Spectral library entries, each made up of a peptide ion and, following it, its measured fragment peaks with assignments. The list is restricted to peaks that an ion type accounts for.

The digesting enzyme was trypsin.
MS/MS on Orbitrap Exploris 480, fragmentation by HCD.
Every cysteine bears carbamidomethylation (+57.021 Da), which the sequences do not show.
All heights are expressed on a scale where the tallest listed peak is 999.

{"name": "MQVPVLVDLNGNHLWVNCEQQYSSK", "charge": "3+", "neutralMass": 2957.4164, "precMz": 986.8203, "mass": [101.072, 104.053, 129.103, 133.044, 136.076, 159.092, 169.134, 197.129, 228.134, 243.080, 260.107, 310.213, 321.178, 359.176, 409.280, 484.239, 524.314, 1038.994, 1096.506, 1143.485, 1146.045, 1202.573, 1242.558, 1252.109, 1341.665, 1428.629, 1541.693], "int": [35, 210, 161, 43, 46, 63, 76, 110, 46, 102, 999, 69, 39, 305, 45, 50, 34, 50, 115, 87, 104, 132, 74, 66, 44, 83, 41], "assignment": ["immonium Q", "immonium M", "y1-H2O+", "immonium C(cam)", "immonium Y", "immonium W", "internal VP-CO", "internal VP", "internal QV", "b2-NH3+", "b2+", "internal PVL", "y3+", "b3+", "internal VPVL", "y4+", "internal PVLVD", "y17++", "y18++", "y9+", "y19++", "y20++", "y10+", "y21++", "y23-NH3++", "y11+", "y12+"]}
How sure: 99%